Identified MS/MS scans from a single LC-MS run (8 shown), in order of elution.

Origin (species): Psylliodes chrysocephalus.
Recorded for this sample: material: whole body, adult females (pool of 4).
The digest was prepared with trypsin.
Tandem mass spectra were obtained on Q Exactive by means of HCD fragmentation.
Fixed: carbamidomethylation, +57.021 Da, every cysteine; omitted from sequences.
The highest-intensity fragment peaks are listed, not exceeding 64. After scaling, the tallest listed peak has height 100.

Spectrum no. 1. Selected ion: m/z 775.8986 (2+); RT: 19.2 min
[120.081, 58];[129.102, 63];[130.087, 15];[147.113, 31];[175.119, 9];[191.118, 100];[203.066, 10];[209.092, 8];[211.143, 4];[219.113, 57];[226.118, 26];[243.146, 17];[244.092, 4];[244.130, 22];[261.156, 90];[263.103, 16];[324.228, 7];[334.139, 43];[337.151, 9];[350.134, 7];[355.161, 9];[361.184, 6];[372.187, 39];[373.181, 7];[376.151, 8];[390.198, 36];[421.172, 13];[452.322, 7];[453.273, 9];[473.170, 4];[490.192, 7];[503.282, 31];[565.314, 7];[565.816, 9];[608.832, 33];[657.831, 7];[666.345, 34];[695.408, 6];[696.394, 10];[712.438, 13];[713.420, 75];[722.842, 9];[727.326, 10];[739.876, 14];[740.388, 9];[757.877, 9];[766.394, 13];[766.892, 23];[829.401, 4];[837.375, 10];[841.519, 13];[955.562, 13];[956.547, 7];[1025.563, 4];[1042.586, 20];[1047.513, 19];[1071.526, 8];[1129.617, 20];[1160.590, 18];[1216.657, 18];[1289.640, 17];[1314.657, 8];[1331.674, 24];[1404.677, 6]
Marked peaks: 120.081 = imm. F, 129.102 = y1-H2O, 130.087 = y1-NH3, 147.113 = y1, 191.118 = a2, 203.066 = int. DS, 211.143 = int. PI, 219.113 = b2, 243.146 = y2-H2O, 244.092 = int. EN, 244.130 = y2-NH3, 261.156 = y2, 263.103 = int. FD, 324.228 = int. PII, 334.139 = b3, 350.134 = int. FDS, 372.187 = y3-H2O, 390.198 = y3, 421.172 = b4, 452.322 = int. KPII, 453.273 = int. PIIE, 490.192 = b5-H2O, 503.282 = y4, 565.314 = y10²⁺, 565.816 = y10²⁺ M+1, 608.832 = y11²⁺, 657.831 = y12-NH3²⁺, 666.345 = y12²⁺, 695.408 = y6-H2O, 696.394 = y6-NH3, 713.420 = y6, 739.876 = y13²⁺, 766.394 = precursor-H2O²⁺, 766.892 = precursor-NH3²⁺, 837.375 = b8, 841.519 = y7, 955.562 = y8, 1025.563 = y9-NH3, 1042.586 = y9, 1047.513 = b10, 1129.617 = y10, 1160.590 = b11, 1216.657 = y11, 1289.640 = b12, 1314.657 = y12-NH3, 1331.674 = y12
Call: AFDSSSNKPIIENK with an M+1 precursor
Match confidence: 0.99

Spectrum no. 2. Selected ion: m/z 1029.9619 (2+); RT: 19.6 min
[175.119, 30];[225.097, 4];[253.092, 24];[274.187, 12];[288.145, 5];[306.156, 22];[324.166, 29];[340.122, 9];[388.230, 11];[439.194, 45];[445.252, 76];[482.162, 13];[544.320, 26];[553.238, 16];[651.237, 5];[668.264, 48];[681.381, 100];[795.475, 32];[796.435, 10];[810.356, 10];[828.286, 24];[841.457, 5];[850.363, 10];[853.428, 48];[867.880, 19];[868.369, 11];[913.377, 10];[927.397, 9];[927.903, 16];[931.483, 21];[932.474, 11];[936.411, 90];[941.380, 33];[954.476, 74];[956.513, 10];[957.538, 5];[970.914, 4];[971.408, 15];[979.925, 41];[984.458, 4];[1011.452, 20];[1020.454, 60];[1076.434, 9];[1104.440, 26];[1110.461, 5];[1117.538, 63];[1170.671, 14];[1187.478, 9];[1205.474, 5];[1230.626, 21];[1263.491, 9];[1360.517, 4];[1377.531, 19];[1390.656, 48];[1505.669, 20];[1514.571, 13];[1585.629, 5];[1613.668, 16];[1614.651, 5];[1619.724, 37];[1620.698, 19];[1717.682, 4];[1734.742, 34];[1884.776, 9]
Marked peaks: 175.119 = y1, 225.097 = int. SH, 253.092 = int. HD, 274.187 = y2, 306.156 = b3-H2O, 324.166 = b3, 340.122 = int. SHD, 388.230 = y3, 439.194 = b4, 445.252 = y4, 482.162 = int. HDND, 544.320 = y5, 553.238 = b5, 651.237 = b6-NH3, 668.264 = b6, 681.381 = y6, 810.356 = y14²⁺, 828.286 = b7, 853.428 = y8, 867.880 = y15²⁺, 913.377 = a8, 927.397 = y16-H2O²⁺, 927.903 = y16-NH3²⁺, 936.411 = y16²⁺, 941.380 = b8, 954.476 = y9, 970.914 = y17-H2O²⁺, 971.408 = y17-NH3²⁺, 979.925 = y17²⁺, 1020.454 = precursor-H2O²⁺, 1104.440 = b9, 1117.538 = y10, 1187.478 = b10-H2O, 1230.626 = y11, 1360.517 = b12-NH3, 1377.531 = b12, 1390.656 = y12, 1505.669 = y13, 1613.668 = b14, 1619.724 = y14, 1734.742 = y15
Call: VSHDNDCLYTGDHVGNVR with an M+1 precursor
Match confidence: 0.99

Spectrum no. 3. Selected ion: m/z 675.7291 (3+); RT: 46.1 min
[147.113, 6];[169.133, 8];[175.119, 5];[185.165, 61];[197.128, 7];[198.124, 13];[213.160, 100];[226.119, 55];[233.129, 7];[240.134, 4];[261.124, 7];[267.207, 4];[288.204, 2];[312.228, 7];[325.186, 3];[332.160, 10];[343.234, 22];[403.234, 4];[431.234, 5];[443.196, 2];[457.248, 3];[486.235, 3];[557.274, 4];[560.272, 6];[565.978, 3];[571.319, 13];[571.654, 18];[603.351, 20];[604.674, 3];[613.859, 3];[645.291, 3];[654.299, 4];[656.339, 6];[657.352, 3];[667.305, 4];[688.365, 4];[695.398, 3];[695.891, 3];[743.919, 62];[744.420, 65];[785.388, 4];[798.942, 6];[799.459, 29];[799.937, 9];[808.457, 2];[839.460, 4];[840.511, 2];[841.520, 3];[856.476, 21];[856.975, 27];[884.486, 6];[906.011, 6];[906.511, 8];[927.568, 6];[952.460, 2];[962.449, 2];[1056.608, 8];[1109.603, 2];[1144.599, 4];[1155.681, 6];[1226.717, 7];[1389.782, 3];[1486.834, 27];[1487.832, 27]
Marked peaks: 147.113 = y1, 169.133 = int. VP-CO, 185.165 = a2, 197.128 = int. VP, 198.124 = int. PQ-CO, 213.160 = b2, 226.119 = int. PQ, 233.129 = int. PY-CO, 261.124 = int. PY, 312.228 = b3, 325.186 = int. VPQ, 332.160 = int. PYA, 343.234 = y3, 457.248 = int. PVPY, 486.235 = int. PQPY, 557.274 = int. PQPYA, 560.272 = int. PYAVE, 571.319 = y15³⁺, 571.654 = y15³⁺ M+1, 603.351 = y5, 613.859 = y11²⁺, 656.339 = int. PQPYAV, 688.365 = int. PYAVEK, 695.398 = y12²⁺, 743.919 = y13²⁺, 744.420 = y13²⁺ M+1, 798.942 = y14-H2O²⁺, 856.476 = y15²⁺, 856.975 = y15²⁺ M+1, 906.011 = y16²⁺, 906.511 = y16²⁺ M+1, 927.568 = y8, 1056.608 = y9, 1155.681 = y10, 1226.717 = y11, 1389.782 = y12, 1486.834 = y13, 1487.832 = y13 M+1
Call: VLVPQPYAVEKPVPYPVK with an M+2 precursor
Match confidence: 0.99

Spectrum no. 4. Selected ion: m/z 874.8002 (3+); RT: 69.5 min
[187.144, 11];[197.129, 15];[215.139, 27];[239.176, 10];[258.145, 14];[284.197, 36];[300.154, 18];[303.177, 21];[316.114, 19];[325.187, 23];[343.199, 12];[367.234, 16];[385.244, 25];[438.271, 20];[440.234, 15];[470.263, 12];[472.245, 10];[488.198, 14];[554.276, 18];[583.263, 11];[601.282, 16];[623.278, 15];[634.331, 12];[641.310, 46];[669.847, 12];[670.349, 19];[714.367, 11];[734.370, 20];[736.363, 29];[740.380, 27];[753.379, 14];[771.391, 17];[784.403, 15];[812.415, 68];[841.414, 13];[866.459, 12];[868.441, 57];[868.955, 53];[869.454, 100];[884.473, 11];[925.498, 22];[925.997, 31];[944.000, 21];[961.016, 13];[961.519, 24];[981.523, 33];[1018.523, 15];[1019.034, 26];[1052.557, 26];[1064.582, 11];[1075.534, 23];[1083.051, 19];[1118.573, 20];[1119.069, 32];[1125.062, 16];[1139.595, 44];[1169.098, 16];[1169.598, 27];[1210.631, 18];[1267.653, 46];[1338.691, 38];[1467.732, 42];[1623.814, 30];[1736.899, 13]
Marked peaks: 187.144 = int. LT-CO, 197.129 = int. LT-H2O, 215.139 = int. LT, 284.197 = b3, 300.154 = int. DAI, 303.177 = y3, 316.114 = int. AED, 343.199 = int. ASAI, 367.234 = b4-H2O, 385.244 = b4, 438.271 = b5-H2O, 440.234 = y4, 554.276 = y5, 634.331 = y13²⁺, 641.310 = y6, 669.847 = y14²⁺, 670.349 = y14²⁺ M+1, 734.370 = y15²⁺, 740.380 = y7, 753.379 = b8-H2O, 771.391 = b8, 812.415 = y17²⁺, 866.459 = b9-H2O, 868.441 = y8, 868.955 = y18²⁺, 869.454 = y18²⁺ M+1, 884.473 = b9, 925.498 = y19²⁺, 925.997 = y19²⁺ M+1, 961.016 = y20²⁺, 961.519 = y20²⁺ M+1, 981.523 = y9, 1018.523 = y21²⁺, 1019.034 = y21²⁺ M+1, 1052.557 = y10, 1083.051 = y22²⁺, 1118.573 = y23²⁺, 1119.069 = y23²⁺ M+1, 1139.595 = y11, 1169.098 = y24²⁺, 1169.598 = y24²⁺ M+1, 1210.631 = y12, 1267.653 = y13, 1338.691 = y14, 1467.732 = y15, 1623.814 = y17, 1736.899 = y18
Call: GILTAEDAILGVEAGASAIQVSNHGAR with an M+2 precursor
Match confidence: 0.99

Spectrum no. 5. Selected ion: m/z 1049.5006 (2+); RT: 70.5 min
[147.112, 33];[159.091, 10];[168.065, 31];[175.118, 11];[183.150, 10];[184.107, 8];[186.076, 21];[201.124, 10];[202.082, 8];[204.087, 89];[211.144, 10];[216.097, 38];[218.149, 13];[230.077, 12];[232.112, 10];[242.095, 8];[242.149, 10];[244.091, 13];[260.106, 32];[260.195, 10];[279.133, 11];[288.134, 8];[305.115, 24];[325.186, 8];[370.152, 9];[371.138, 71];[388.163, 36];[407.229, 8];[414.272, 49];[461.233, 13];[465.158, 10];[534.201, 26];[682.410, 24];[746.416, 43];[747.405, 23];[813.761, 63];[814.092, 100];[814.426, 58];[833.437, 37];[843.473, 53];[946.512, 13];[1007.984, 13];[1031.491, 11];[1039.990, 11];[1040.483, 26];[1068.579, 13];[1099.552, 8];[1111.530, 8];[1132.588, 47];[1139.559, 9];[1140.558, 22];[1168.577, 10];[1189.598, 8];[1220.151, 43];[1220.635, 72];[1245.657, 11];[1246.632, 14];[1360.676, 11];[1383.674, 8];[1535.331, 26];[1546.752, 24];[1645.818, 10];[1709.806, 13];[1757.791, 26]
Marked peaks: 147.112 = y1, 232.112 = a2, 242.095 = b2-H2O, 260.106 = b2, 260.195 = y2, 370.152 = b3-H2O, 371.138 = b3-NH3, 388.163 = b3, 407.229 = y3, 465.158 = int. YGED, 534.201 = b4-NH3, 682.410 = y6-CH4SO, 746.416 = y6, 833.437 = y7, 946.512 = y8, 1039.990 = precursor-H2O²⁺, 1040.483 = precursor-NH3²⁺, 1068.579 = y10-CH4SO, 1132.588 = y10, 1245.657 = y11, 1360.676 = y12, 1546.752 = y14, 1645.818 = y15-CH4SO, 1709.806 = y15
Call: QMQYGEDLGELSPIEM(ox)LK with an M+1 precursor
Match confidence: 0.99

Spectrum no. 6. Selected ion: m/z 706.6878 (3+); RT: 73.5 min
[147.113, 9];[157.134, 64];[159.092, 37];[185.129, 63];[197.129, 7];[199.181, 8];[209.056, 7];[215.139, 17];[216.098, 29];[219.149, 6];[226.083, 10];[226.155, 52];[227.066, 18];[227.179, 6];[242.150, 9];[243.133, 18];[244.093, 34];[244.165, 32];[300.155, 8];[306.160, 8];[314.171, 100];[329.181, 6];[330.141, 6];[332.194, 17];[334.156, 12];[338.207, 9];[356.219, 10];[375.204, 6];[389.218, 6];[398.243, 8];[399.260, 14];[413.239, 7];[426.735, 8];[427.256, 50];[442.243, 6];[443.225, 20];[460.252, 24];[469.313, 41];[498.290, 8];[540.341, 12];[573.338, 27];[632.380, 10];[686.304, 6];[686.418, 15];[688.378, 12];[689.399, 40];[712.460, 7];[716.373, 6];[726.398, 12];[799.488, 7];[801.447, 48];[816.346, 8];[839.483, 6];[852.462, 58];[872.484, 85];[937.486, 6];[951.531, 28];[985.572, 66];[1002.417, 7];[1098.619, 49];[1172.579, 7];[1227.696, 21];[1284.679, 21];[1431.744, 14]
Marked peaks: 147.113 = y1, 159.092 = imm. W, 216.098 = a2, 226.083 = b2-H2O, 226.155 = y2-H2O, 227.066 = b2-NH3, 244.093 = b2, 244.165 = y2, 329.181 = int. TNL, 330.141 = a3, 375.204 = int. NLF, 389.218 = int. YPK, 426.735 = y7²⁺, 443.225 = int. NTNL, 469.313 = y4, 632.380 = y5, 689.399 = y6, 716.373 = y11²⁺, 816.346 = b7-NH3, 852.462 = y7, 937.486 = y15²⁺, 951.531 = y8, 1284.679 = y10, 1431.744 = y11
Call: DQNTNLFWFVYGYPKPK with an M+1 precursor
Match confidence: 0.99

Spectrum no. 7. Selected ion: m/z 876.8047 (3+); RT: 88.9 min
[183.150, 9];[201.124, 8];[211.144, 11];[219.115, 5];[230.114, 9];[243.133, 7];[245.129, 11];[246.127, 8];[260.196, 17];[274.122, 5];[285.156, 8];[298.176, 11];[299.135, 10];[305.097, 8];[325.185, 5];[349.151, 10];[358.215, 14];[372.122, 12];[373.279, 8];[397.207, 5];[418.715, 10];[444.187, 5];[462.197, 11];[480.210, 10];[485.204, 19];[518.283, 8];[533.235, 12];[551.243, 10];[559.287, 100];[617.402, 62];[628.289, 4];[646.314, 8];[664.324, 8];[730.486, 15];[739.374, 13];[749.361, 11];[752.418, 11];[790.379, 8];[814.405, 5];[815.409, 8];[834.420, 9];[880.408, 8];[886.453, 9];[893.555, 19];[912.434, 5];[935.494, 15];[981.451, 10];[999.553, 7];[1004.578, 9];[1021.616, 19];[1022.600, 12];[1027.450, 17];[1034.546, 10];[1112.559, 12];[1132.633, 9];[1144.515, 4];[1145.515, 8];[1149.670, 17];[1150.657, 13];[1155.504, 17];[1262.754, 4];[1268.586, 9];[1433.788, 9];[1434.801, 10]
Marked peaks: 230.114 = b3, 260.196 = y2, 285.156 = int. IGN, 299.135 = b4-H2O, 358.215 = int. LPF, 373.279 = y3, 462.197 = b5-H2O, 480.210 = b5, 533.235 = b6-H2O, 551.243 = b6, 617.402 = y5, 646.314 = b7-H2O, 664.324 = b7, 730.486 = y6, 790.379 = b9-H2O, 893.555 = y7, 1004.578 = y8-NH3, 1021.616 = y8, 1132.633 = y9-NH3, 1149.670 = y9, 1262.754 = y10, 1433.788 = y12, 1434.801 = y12 M+1
Call: SAASYALGSICIGNLQQYLPFILK with an M+1 precursor
Match confidence: 0.90
Other contenders: SAASYALGSICIGN(deam)LQQYLPFILK - 0.10
The 1 Da shift has two readings: isotope or deamidation.

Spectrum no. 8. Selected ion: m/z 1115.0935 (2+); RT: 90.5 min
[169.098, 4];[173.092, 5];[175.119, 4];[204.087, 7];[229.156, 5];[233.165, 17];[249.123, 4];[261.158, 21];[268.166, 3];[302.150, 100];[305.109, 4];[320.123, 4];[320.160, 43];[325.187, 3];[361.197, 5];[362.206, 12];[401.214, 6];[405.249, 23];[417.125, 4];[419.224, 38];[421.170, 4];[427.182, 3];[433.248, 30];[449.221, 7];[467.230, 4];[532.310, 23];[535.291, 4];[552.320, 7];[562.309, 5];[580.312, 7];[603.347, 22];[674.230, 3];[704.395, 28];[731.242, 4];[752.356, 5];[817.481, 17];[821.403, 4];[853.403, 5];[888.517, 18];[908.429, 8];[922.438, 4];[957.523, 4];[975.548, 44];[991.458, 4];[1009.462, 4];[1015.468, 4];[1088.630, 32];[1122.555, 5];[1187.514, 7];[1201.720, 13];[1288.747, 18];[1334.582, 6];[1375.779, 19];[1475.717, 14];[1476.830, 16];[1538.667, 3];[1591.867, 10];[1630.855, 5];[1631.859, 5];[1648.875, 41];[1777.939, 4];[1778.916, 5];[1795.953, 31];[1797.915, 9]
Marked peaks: 173.092 = b2, 249.123 = int. TF, 261.158 = y2, 302.150 = b3-H2O, 320.123 = int. FGD, 320.160 = b3, 362.206 = y3, 401.214 = y4-H2O, 405.249 = a4, 419.224 = y4, 421.170 = int. FGDT, 433.248 = b4, 532.310 = y5, 552.320 = a5, 562.309 = b5-H2O, 580.312 = b5, 603.347 = y6, 704.395 = y7, 752.356 = b7, 817.481 = y8, 853.403 = b8, 888.517 = y9, 922.438 = b9-H2O, 975.548 = y10, 1009.462 = b10-H2O, 1088.630 = y11, 1122.555 = b11-H2O, 1201.720 = y12, 1288.747 = y13, 1375.779 = y14, 1476.830 = y15, 1591.867 = y16, 1630.855 = y17-H2O, 1631.859 = y17-NH3, 1648.875 = y17, 1777.939 = y18-H2O, 1778.916 = y18-NH3, 1795.953 = y18
Call: ATFIFGDTSSLLSALTALGTNK with an M+1 precursor
Match confidence: 0.99